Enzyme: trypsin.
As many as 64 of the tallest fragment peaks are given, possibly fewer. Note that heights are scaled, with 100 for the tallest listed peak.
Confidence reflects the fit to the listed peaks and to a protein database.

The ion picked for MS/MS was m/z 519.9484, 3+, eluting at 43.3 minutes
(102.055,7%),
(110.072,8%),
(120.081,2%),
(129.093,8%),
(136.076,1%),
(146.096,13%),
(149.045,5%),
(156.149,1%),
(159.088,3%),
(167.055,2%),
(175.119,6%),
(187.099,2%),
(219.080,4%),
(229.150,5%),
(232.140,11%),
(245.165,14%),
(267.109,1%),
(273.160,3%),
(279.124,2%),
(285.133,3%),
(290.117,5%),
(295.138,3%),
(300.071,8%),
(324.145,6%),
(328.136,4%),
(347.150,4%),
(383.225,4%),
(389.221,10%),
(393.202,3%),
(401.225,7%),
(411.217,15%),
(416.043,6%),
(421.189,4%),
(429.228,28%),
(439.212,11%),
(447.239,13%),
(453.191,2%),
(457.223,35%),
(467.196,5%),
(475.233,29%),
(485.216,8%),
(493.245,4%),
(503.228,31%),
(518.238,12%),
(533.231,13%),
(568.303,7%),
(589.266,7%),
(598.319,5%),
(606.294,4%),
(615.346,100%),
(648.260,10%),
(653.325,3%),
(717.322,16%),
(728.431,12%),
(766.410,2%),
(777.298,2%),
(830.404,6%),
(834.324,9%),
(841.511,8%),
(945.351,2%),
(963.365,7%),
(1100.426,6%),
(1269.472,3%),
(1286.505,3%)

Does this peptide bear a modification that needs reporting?
Yes, the peptide has oxidation on M1.

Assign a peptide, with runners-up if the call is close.
1) M(ox)AAVEAQLLPETLR | 99%

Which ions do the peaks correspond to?
mz,ion
175.119,y1
615.346,y5
728.431,y6
841.511,y7
219.080,b2
290.117,b3
589.266,b6
717.322,b7
830.404,b8
598.319,y5-NH3
653.325,b7-CH4SO
766.410,b8-CH4SO
102.055,Imm-E

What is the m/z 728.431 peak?
mz=728.431; ion=y6; description=the last 6 residues (LPETLR), charge 1+

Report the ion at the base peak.
m/z 615.346 = y5; the last 5 residues (PETLR), charge 1+.

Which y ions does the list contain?
y1, y5, y6 and y7.

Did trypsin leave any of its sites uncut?
No missed cleavages.